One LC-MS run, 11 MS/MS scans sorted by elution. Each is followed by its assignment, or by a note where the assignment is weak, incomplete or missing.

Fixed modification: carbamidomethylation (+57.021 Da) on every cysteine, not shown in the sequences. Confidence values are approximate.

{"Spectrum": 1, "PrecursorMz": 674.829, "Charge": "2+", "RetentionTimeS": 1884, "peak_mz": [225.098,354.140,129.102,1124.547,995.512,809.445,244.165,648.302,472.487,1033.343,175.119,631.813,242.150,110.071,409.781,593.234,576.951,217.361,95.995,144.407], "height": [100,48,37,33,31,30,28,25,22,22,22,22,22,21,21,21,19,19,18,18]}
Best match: SHEGETAYISVR (90%)
Bond coverage: 4 of 11; Measured neutral mass: 1347.643 Da
What each peak is: 110.07: imm H | 175.12: y(1) | 225.10: b(2) | 354.14: b(3) | 809.45: y(7) | 995.51: y(9) | 1124.55: y(10)

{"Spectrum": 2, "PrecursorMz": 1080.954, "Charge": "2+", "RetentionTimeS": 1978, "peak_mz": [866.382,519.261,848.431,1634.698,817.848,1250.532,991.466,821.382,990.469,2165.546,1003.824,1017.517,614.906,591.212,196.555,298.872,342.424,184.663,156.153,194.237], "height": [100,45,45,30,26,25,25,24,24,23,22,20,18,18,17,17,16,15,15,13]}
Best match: AEDNPPDTAAENDSQSPMGSK (90%)
Bond coverage: 5 of 20; Measured neutral mass: 2159.893 Da
What each peak is: 519.26: y(5) | 817.85: y(16) 2+ | 821.38: y(8) | 866.38: y(17) 2+ | 1250.53: y(12) | 1634.70: y(16)

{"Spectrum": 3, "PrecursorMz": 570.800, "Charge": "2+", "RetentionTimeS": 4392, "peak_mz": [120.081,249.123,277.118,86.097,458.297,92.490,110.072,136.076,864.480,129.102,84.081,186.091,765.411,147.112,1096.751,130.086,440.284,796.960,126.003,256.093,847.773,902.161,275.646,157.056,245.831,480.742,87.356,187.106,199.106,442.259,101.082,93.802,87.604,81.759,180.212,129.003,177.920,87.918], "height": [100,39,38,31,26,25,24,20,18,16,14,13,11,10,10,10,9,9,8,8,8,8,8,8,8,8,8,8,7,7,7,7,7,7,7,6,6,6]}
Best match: FEVSGYPTIK (90%)
Bond coverage: 4 of 9; Measured neutral mass: 1139.585 Da
What each peak is: 84.08: imm K-NH3 | 86.10: imm L/I | 120.08: imm F | 129.10: y(1)-H2O | 130.09: y(1)-NH3 | 136.08: imm Y | 147.11: y(1) | 187.11: int. VS | 199.11: int. PT | 249.12: a(2) | 277.12: b(2) | 440.28: y(4)-H2O | 458.30: y(4) | 765.41: y(7) | 864.48: y(8)

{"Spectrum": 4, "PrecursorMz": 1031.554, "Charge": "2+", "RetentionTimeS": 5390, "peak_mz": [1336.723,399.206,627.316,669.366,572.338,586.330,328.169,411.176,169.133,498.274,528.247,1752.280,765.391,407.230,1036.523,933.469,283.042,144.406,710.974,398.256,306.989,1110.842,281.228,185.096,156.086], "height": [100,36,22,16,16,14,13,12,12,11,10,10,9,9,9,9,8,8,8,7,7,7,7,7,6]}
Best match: EVPVMAVPPVGSQQAPAVTGK (60%)
Measured neutral mass: 2061.093 Da
What each peak is: 328.17: int. PVM | 399.21: int. PVMA | 407.23: b(4)-H2O | 498.27: int. PVMAV | 572.34: y(6) | 627.32: b(6) | 1336.72: y(14)

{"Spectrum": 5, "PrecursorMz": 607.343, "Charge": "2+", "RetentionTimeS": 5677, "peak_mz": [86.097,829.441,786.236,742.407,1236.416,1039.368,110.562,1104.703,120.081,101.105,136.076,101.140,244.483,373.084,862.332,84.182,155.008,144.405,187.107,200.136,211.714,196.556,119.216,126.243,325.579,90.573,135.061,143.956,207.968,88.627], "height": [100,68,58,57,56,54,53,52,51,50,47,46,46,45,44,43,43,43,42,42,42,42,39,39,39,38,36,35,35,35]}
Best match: VSVVSPEDILR (90%)
Bond coverage: 3 of 10; Measured neutral mass: 1212.671 Da
What each peak is: 86.10: imm L/I | 187.11: b(2) | 742.41: y(6) | 829.44: y(7)

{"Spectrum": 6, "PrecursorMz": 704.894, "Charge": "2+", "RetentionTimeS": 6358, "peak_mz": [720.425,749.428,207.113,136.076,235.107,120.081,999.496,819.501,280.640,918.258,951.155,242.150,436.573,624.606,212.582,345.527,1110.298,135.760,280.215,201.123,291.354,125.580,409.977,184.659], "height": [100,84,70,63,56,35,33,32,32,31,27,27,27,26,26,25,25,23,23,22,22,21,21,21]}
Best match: AYLQNVPLSYLK (90%)
Bond coverage: 3 of 11; Measured neutral mass: 1407.773 Da
What each peak is: 136.08: imm Y | 207.11: a(2) | 235.11: b(2) | 720.43: y(6) | 819.50: y(7)

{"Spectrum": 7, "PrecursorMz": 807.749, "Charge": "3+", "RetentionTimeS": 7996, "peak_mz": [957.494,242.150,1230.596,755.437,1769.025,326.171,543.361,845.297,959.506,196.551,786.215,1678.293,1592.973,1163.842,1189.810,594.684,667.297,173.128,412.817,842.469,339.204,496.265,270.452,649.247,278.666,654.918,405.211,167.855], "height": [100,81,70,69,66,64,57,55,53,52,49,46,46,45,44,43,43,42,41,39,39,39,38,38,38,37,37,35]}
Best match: LQYPIQTFSIGSEDSPDIIAAR (90%)
Bond coverage: 7 of 21; Measured neutral mass: 2420.225 Da
What each peak is: 242.15: b(2) | 326.17: int. PDI | 405.21: b(3) | 543.36: y(5) | 755.44: y(7) | 842.47: y(8) | 957.49: y(9) | 1230.60: y(12)

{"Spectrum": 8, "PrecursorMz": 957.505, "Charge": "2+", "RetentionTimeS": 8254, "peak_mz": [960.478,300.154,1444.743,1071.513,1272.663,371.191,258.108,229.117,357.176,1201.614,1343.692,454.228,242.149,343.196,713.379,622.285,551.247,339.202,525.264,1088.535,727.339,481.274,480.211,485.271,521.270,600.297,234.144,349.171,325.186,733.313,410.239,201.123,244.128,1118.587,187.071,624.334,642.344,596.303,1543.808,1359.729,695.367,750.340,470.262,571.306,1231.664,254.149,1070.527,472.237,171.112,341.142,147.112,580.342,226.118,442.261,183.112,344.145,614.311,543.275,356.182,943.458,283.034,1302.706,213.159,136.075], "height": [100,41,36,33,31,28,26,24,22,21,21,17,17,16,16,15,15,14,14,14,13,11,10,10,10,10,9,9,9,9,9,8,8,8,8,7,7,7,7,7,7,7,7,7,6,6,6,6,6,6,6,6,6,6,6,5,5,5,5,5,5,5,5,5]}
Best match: LDAAVTAALQPLQAAMDSK (99%)
Bond coverage: 16 of 18; Measured neutral mass: 1912.995 Da
What each peak is: 147.11: y(1) | 171.11: int. AV | 187.07: int. DA | 201.12: a(2) | 226.12: int. QP | 229.12: b(2) | 234.14: y(2) | 242.15: int. LQ | 244.13: int. TAA | 258.11: int. DAA | 300.15: b(3) | 339.20: int. LQP | 343.20: a(4) | 349.17: y(3) | 357.18: int. DAAV | 371.19: b(4) | 410.24: int. ALQP | 442.26: a(5) | 470.26: b(5) | 480.21: y(4) | 481.27: int. PLQAA | 551.25: y(5) | 571.31: b(6) | 622.29: y(6) | 624.33: b(7)-H2O | 642.34: b(7) | 695.37: b(8)-H2O | 713.38: b(8) | 733.31: y(7)-NH3 | 750.34: y(7) | 943.46: y(9)-NH3 | 960.48: y(9) | 1070.53: y(10)-H2O | 1071.51: y(10)-NH3 | 1088.54: y(10) | 1201.61: y(11) | 1272.66: y(12) | 1343.69: y(13) | 1444.74: y(14) | 1543.81: y(15)

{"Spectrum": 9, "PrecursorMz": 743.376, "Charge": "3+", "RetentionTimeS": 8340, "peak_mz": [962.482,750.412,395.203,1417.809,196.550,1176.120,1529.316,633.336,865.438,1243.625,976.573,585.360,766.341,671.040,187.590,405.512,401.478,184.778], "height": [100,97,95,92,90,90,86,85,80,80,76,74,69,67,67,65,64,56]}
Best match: SREFISELNSTVDLIEYGR (90%)
Bond coverage: 4 of 18; Measured neutral mass: 2227.106 Da
What each peak is: 395.20: y(3) | 633.34: b(5) | 750.41: y(6) | 865.44: y(7)

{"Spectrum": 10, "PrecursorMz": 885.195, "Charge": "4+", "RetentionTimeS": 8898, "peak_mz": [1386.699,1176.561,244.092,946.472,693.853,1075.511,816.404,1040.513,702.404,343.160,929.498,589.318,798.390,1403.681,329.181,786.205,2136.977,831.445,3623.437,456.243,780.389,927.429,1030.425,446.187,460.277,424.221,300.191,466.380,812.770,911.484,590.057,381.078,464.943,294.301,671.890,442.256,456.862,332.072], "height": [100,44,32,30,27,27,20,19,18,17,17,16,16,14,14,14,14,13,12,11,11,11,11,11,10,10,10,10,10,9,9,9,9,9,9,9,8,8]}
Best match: LVSSGVDSALSTSESLVDQYLPLTEDELELEAK (90%)
Bond coverage: 11 of 32; Measured neutral mass: 3536.751 Da
What each peak is: 244.09: int. DQ | 300.19: b(3) | 329.18: y(3)-H2O | 343.16: int. VDQ | 456.24: int. LVDQ | 460.28: y(4) | 589.32: y(5) | 693.85: y(12) 2+ | 702.40: y(6) | 816.40: b(9) | 831.45: y(7) | 911.48: b(10)-H2O | 929.50: b(10) | 946.47: y(8) | 1075.51: y(9) | 1176.56: y(10) | 1386.70: y(12)

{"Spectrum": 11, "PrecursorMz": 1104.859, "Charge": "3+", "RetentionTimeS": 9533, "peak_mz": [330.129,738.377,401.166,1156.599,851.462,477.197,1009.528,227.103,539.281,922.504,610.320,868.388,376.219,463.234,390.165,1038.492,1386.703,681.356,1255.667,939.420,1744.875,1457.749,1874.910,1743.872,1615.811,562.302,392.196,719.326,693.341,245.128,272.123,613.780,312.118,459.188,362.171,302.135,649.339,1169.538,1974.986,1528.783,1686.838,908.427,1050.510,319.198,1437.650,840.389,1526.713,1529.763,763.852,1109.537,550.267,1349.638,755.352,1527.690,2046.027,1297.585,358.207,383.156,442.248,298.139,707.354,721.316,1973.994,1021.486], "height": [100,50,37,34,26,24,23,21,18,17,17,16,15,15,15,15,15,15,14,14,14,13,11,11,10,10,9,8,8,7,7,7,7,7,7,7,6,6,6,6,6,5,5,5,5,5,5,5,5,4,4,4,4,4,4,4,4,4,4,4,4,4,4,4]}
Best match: (ac)-SAEAPEYSPFFAVMGASAAMVFSALGAAYGTAK (99%)
Bond coverage: 21 of 32; Measured neutral mass: 3311.555 Da
What each peak is: 227.10: int. PE | 245.13: int. PF | 272.12: int. AEA | 298.14: int. EAP | 302.14: a(3) | 312.12: b(3)-H2O | 319.20: y(3) | 330.13: b(3) | 358.21: y(4)-H2O | 376.22: y(4) | 383.16: b(4)-H2O | 390.17: int. PEY | 392.20: int. PFF | 401.17: b(4) | 463.23: int. PFFA | 477.20: int. PEYS | 539.28: y(5) | 562.30: int. PFFAV | 610.32: y(6) | 681.36: y(7) | 693.34: int. PFFAVM | 721.32: int. PEYSPF | 738.38: y(8) | 851.46: y(9) | 922.50: y(10) | 1009.53: y(11) | 1156.60: y(12) | 1255.67: y(13) | 1386.70: y(14) | 1457.75: y(15) | 1528.78: y(16) | 1615.81: y(17) | 1686.84: y(18) | 1743.87: y(19) | 1744.88: y(19) iso1 | 1874.91: y(20) | 1973.99: y(21) | 1974.99: y(21) iso1

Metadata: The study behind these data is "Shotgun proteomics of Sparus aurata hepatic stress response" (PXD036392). Sample origin: Sparus aurata. Recorded for this sample: material: liver; trial: overcrowding; time: 54 days. Enzyme used for proteolysis: trypsin. Acquired on Q Exactive.